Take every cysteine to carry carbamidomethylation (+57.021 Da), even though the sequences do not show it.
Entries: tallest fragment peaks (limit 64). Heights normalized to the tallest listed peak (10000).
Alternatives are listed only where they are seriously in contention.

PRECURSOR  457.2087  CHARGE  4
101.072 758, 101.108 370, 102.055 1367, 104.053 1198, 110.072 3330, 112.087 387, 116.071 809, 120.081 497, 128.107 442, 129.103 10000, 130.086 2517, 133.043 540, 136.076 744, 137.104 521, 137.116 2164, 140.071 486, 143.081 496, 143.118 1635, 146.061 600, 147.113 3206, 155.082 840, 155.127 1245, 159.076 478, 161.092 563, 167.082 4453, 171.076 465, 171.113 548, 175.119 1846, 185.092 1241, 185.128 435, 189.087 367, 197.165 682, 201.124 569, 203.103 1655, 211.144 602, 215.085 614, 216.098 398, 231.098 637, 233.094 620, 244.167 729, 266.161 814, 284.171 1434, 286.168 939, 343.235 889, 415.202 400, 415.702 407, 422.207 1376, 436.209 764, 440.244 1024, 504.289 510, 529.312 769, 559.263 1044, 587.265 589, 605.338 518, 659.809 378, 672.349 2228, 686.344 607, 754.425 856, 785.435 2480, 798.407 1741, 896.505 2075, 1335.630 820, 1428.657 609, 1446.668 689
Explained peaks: 101.072 is immonium Q | 101.108 is immonium K | 102.055 is a1 | 104.053 is immonium M | 110.072 is immonium H | 129.103 is y1-H2O | 130.086 is y1-NH3 | 147.113 is y1 | 233.094 is a2 | 266.161 is y2-H2O | 284.171 is y2 | 659.809 is y12-NH3++ | 1335.630 is y12 | 1446.668 is y13-H2O
Candidate peptides:
#1 EMTEDNGKGSHLQDHK	60%
#2 something unlisted	40%
Measured neutral mass: 1824.806 Da

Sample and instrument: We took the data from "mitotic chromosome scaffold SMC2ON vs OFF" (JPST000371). Taxon: Gallus gallus. The study compares the protein composition of mitotic chromosome scaffolds from chicken cells with the condensin subunit SMC2 switched on or off. It uses SILAC labelling so that both conditions are mixed and quantified within the same runs. Sample details: material: mitotic chromosome scaffold; silac mix: SMC2 on versus SMC2 off. Enzymatic digestion was performed using trypsin. Spectrometer: LTQ Orbitrap Velos.